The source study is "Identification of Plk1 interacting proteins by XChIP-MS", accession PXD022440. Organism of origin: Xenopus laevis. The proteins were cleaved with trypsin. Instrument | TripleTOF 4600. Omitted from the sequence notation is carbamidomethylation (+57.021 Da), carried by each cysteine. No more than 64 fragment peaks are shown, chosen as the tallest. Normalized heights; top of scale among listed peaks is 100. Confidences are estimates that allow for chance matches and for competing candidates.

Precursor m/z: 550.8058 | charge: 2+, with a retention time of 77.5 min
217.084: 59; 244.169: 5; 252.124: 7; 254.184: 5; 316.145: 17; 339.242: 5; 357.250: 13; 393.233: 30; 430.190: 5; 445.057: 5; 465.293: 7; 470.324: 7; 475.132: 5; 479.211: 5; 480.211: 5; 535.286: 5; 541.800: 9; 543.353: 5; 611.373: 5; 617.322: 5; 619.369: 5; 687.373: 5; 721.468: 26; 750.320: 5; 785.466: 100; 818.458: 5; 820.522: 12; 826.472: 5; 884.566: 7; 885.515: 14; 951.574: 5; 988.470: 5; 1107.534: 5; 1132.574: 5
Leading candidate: SEVPAM[+15.9949]IPLK (prob. 90%)
Modifications: oxidation on M6 | Elemental formula: C49H85N11O15S | Calculated monoisotopic mass: 1099.5947 Da | Intensity explained: 57% | From protein: Transmembrane protein 223 (XELAEV_18039557mg, A0A974C816) | Residues: 171-180 | Taxon: Xenopus laevis | Observed mass: 1099.597 Da
Peaks accounted for:
- 785.466: y7+
- 217.084: b2+
- 393.233: y7++
- 316.145: b3+
- 357.250: y3+
- 541.800: precursor-H2O++
- 339.242: y3-H2O+